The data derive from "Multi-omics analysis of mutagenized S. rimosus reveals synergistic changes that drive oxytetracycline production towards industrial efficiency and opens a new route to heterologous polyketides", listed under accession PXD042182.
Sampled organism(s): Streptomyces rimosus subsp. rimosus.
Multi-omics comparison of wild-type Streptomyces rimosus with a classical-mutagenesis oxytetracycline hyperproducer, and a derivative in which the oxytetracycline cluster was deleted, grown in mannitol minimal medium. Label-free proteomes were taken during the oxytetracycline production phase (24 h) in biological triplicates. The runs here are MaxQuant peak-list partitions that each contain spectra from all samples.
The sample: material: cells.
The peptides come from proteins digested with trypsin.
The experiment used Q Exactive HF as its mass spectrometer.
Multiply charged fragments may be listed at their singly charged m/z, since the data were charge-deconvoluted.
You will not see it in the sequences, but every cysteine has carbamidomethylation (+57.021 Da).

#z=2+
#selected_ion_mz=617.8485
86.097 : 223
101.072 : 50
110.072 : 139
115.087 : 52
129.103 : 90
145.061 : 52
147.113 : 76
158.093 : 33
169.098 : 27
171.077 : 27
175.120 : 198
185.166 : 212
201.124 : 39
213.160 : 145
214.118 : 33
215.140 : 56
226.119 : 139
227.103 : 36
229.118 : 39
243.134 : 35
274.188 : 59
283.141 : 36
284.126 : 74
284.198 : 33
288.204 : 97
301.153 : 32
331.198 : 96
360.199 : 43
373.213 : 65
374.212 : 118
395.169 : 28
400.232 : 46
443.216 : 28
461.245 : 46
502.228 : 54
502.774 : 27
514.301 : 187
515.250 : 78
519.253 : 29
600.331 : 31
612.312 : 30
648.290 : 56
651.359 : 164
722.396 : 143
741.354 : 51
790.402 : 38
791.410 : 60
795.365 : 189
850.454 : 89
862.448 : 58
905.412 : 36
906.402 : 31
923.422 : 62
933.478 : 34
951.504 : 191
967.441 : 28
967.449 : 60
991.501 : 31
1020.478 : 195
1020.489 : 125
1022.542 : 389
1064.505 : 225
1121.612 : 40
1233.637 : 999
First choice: LVATQAHPELR (very strong)
Mass error: -0.4 ppm | Intensity explained: 39% | Bond coverage: 9 of 10 | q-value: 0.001 | From protein: CTP synthase (pyrG, A0ABY3ZAP3) | Location: 515-525 | Order not shown by the fragments: P8-E9
Explained peaks: 175.12 (y1), 288.20 (y2), 514.30 (y4), 651.36 (y5), 722.40 (y6), 850.45 (y7), 951.50 (y8), 1022.54 (y9), 1121.61 (y10), 213.16 (b2), 284.20 (b3), 158.09 (y1-NH3), 502.77 (y9-H2O^2), 185.17 (a2), 283.14 (internal ATQ-H2O), 301.15 (internal ATQ), 86.10 (Imm-L/I), 101.07 (Imm-Q), 110.07 (Imm-H)